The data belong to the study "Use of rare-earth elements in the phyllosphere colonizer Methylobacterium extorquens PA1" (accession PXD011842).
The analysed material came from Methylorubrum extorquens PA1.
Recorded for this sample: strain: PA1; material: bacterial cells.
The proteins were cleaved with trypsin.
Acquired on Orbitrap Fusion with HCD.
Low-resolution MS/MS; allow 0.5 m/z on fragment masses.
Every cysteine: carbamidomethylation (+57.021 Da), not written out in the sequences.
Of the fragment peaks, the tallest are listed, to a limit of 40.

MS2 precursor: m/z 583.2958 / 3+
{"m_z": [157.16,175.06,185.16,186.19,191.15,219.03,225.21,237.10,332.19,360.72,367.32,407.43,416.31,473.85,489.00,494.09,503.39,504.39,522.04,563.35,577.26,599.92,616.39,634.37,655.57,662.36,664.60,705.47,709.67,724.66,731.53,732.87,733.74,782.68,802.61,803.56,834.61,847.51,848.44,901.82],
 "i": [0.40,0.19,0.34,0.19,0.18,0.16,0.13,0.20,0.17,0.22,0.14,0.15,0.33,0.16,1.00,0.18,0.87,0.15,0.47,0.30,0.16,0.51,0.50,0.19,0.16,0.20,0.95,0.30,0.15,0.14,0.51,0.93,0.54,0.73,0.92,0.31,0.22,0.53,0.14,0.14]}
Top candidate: SHPGDPAANVADISGLAR, confident
Mods: none; Elemental formula: C73H118N24O26; Calculated monoisotopic mass: 1746.8649 Da; Error: +0.4 ppm; Bonds covered: 11 of 17; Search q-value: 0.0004; From protein: Glutamine-dependent NAD(+) synthetase (nadE, A0AAX3WF61); Position in protein: 32-49; Organism: Methylorubrum extorquens; Neutral mass: 1746.866 Da; Stretches of unproven order: S1-H2, P3-D5, P6-A7, G15-A17
Fragment assignments:
802.61	y8
503.39	y5
847.51	b9
731.53	y7
616.39	y6
157.16	y1-H2O
416.31	y4
803.56	y8+i
563.35	a6
662.36	b7
634.37	a7
175.06	y1
494.09	b5
473.85	b10²⁺
504.39	y5+i
848.44	b9+i
367.32	b8²⁺
901.82	y9
225.21	b2